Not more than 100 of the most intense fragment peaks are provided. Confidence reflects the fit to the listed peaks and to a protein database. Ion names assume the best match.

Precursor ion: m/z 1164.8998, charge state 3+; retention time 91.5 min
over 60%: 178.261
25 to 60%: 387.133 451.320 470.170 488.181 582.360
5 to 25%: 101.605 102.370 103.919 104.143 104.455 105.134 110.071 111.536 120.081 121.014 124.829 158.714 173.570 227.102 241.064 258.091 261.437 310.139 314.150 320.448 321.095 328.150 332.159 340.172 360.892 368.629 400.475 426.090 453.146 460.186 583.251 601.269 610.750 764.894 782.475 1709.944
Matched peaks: 451.32 (y_1), 582.36 (y_2), 782.48 (y_4), 258.09 (b_2), 387.13 (b_3), 488.18 (b_4), 601.27 (b_5), 470.17 (b_4-H2O), 583.25 (b_5-H2O), 460.19 (a_4), 227.10 (internal PE), 310.14 (internal PET-H2O), 314.15 (internal PSF-H2O), 328.15 (internal PET), 332.16 (internal PSF), 110.07 (immonium H), 120.08 (immonium F)
Best hit: C(+57.02)PETLFQPSFIGMESAGIHETTYNSIMK(+304.21) (high, 90%)
PTMs: carbamidomethylation on C1 and a TMTpro tag on K28
Chemical formula: C148[13C]7H239N35[15N]2O48S3
Share of listed intensity explained: 54%
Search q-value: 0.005
Measured neutral mass: 3491.678 Da

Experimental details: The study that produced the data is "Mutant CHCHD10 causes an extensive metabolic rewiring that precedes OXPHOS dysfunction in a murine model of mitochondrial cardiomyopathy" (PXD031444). organism=Mus musculus. Experimental condition: material: heart. For digestion, trypsin was used. How were the spectra acquired? On Orbitrap Fusion Lumos, using HCD.